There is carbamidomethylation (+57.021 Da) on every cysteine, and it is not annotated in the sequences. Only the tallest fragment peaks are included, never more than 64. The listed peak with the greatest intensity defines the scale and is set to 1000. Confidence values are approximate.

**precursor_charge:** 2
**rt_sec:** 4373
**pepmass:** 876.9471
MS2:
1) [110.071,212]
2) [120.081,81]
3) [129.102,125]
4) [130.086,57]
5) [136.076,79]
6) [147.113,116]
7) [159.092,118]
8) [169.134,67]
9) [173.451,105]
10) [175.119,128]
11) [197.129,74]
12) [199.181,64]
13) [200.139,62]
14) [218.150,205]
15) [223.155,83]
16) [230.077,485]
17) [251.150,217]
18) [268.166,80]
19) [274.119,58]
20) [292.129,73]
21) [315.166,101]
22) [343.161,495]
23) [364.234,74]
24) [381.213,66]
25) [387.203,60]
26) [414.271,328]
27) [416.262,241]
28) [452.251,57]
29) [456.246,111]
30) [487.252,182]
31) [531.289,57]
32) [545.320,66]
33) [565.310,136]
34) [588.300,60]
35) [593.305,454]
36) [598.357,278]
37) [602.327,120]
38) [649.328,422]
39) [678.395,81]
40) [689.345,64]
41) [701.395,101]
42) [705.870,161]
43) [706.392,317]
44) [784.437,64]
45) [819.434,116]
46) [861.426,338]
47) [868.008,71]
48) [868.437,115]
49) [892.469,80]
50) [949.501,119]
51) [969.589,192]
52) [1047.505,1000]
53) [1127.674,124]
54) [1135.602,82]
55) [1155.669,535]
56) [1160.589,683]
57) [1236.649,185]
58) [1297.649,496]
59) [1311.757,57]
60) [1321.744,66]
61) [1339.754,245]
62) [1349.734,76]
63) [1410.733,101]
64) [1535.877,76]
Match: DNILHLWCVADQIR - 99%
Mods: only the fixed ones | Molecular formula: C77H121N23O22S | Precursor error: +1.1 ppm | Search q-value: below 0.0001 | Taxon: Sulfurospirillum multivorans | Measured neutral mass: 1751.880 Da | Residues the ladder does not order: Q12-I13
Ion assignments: y8 (1047.505), y9 (1160.589), y10 (1297.649), b3 (343.161), b2 (230.077), b5 (593.305), y10^2 (649.328), y7 (861.426), b6 (706.392), y3 (416.262), internal LH (251.150), imm H (110.071), y11^2 (705.870), a5 (565.310), y1 (175.119), y5 (602.327), imm W (159.092), y13^2 (819.434), p-17^2 (868.437), b4 (456.246), a3 (315.166), y11 (1410.733), y6 (701.395), internal LH-28 (223.155), a6 (678.395), b7 (892.469), internal ILH (364.234), y4 (531.289)
Probably co-isolated: AGLFRPITLWPSPVAK [z=2] - y1 (147.113), y2 (218.150), y4 (414.271), b5 (545.320), y6 (598.357), y7 (784.437), b9 (969.589), b10 (1155.669), b12 (1339.754), b14 (1535.877)

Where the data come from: Species in the dataset: Sulfurospirillum multivorans and Sulfurospirillum cavolei NBRC 109482. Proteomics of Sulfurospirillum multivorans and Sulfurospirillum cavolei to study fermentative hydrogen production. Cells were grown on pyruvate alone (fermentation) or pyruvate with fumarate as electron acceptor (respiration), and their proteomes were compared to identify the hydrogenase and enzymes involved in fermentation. Conditions of this sample: material: cells; extract: crude extract, short SDS gel cleanup. Proteins were proteolysed with trypsin. Fragmentation by HCD; spectra measured on Orbitrap Fusion.